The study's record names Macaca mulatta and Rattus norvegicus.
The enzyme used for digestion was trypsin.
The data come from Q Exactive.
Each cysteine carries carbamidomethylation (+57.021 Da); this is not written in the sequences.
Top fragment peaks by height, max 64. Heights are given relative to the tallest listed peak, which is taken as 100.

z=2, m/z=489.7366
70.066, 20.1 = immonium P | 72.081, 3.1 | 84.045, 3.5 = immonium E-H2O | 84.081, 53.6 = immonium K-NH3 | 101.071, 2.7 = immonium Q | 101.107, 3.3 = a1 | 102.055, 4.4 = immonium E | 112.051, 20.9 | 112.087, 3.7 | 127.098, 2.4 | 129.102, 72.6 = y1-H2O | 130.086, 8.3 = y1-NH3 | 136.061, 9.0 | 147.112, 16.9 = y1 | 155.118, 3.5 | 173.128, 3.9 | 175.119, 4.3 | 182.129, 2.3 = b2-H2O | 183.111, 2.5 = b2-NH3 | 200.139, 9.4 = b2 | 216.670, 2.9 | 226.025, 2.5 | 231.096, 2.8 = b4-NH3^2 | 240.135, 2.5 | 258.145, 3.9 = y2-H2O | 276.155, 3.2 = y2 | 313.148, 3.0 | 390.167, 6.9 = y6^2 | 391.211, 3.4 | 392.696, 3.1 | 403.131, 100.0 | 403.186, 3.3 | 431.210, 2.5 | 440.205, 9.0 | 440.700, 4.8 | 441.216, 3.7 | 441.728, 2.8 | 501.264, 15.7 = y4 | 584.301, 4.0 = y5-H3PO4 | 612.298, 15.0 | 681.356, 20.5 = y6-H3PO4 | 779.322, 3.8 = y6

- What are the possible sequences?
    KAPT(+79.97)PQEK 99%

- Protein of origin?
  General transcription factor IIF subunit 1 (Gtf2f1, Q6AY96, Rattus norvegicus), residues 328 to 335 (other genes whose proteins hold it: 2).

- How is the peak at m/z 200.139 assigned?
  At m/z 200.139: b2, corresponding to the first 2 residues (KA), charge 1+.

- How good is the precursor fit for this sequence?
  Referenced to the computed m/z of 489.7364, the error is +0.3 ppm.

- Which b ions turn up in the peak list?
  b2.